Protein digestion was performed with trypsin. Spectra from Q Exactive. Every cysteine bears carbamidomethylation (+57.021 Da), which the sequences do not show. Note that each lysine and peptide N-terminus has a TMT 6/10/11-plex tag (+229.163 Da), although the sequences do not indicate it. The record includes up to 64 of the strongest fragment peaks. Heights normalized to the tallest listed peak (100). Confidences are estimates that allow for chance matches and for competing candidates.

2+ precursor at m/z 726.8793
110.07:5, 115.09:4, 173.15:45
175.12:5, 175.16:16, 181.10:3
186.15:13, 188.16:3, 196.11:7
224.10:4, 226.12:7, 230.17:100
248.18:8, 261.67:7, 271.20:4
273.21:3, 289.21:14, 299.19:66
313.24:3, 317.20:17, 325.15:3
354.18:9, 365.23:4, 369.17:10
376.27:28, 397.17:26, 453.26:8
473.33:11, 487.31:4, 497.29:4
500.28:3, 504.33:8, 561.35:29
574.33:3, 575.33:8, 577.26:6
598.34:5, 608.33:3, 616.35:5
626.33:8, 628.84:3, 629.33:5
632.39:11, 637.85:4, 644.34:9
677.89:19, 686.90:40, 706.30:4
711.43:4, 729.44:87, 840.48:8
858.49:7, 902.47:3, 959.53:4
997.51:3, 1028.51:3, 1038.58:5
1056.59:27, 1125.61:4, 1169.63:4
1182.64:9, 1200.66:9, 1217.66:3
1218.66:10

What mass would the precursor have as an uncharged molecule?
1451.744 Da, where the mass equals 2 times (m/z − 1.00728).

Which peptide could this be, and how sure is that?
1. S[+79.9663]PTEPAGQK (prob. 99%)

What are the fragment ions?
* 376.27 = y(1)+
* 504.33 = y(2)+
* 561.35 = y(3)+
* 632.39 = y(4)+
* 729.44 = y(5)+
* 365.23 = y(5)++
* 858.49 = y(6)+
* 959.53 = y(7)+
* 1056.59 = y(8)+
* 397.17 = b(1)+
* 487.31 = y(2)-NH3+
* 840.48 = y(6)-H2O+
* 1038.58 = y(8)-H2O+
* 497.29 = b(3)-H3PO4+
* 577.26 = b(3)-H2O+
* 626.33 = b(4)-H3PO4+
* 706.30 = b(4)-H2O+
* 369.17 = a(1)+
* 677.89 = prec-H3PO4++
* 226.12 = int. PAG
* 354.18 = int. PAGQ
* 230.17 = tag ion

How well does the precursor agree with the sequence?
The deviation from the calculated m/z of 726.8786 is +0.9 ppm.

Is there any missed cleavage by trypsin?
It has none.